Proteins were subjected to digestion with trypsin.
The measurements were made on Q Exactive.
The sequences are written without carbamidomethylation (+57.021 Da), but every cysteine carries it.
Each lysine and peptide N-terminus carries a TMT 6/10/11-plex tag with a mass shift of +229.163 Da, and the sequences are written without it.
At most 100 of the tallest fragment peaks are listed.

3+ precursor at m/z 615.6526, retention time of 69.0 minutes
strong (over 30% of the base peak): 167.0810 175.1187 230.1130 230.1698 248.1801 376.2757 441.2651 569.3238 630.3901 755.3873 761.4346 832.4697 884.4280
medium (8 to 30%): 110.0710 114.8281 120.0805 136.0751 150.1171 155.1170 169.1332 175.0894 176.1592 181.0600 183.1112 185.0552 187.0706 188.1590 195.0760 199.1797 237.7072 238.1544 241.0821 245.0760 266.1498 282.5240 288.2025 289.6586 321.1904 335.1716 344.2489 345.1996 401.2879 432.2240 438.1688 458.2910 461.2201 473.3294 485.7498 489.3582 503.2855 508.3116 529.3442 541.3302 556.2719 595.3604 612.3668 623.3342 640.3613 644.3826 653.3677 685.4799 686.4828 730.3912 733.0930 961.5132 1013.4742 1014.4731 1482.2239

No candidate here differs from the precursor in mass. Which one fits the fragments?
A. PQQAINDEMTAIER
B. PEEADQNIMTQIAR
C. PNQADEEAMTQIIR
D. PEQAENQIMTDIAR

C; PNQADEEAMTQIIR. Matches (b and y ions) = 1 for A, 3 for B, 14 for C and 1 for D.

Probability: 0.99
Peak annotations: {"y1": 175.12, "whole tag": 230.17, "y2": 288.20, "y3": 401.29, "b2": 441.27, "y4": 529.34, "a3": 541.33, "b3": 569.32, "a4": 612.37, "b4-NH3": 623.33, "y5": 630.39, "b4": 640.36, "b5": 755.39, "y6": 761.43, "y7": 832.47, "b6": 884.43, "y8": 961.51, "b7": 1013.47, "b7 13C": 1014.47}